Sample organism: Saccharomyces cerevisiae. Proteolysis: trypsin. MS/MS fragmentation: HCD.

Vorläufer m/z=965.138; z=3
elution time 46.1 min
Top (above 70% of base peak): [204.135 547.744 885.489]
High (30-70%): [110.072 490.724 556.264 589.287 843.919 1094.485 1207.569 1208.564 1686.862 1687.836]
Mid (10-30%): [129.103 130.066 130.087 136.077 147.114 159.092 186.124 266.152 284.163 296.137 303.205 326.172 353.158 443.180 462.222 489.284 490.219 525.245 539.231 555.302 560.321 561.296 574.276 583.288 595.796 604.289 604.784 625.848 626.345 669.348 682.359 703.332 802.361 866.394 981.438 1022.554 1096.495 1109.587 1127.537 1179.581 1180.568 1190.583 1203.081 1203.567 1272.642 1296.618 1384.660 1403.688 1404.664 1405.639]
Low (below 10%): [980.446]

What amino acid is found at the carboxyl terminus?
Lysine [K].

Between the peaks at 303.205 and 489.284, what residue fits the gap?
The residue mass of tryptophan (W) is 186.079, which matches the gap of 186.079.

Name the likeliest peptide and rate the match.
* TGHGHVNYNNIPSVMYSHPEVAWVGK - 99%

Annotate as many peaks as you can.
110.072 imm. H, 129.103 y1-H2O, 130.087 y1-NH3, 136.077 imm. Y, 147.114 y1, 159.092 imm. W, 186.124 y2-H2O, 204.135 y2, 266.152 int(PSV-H2O), 284.163 int(PSV), 296.137 b3, 303.205 y3, 326.172 int(PEV), 353.158 b4, 462.222 a5, 489.284 y4, 490.219 b5, 490.724 b9^2, 539.231 b10-NH3^2, 547.744 b10^2, 555.302 y10^2, 560.321 y5, 561.296 a6, 583.288 int(PEVAW), 589.287 b6, 604.289 b11^2, 682.359 int(PEVAWV), 703.332 b7, 843.919 y15^2, 866.394 b8, 885.489 y8, 980.446 b9, 1022.554 y9, 1094.485 b10, 1109.587 y10, 1179.581 a11, 1207.569 b11, 1208.564 b11 iso1, 1272.642 y11, 1403.688 y12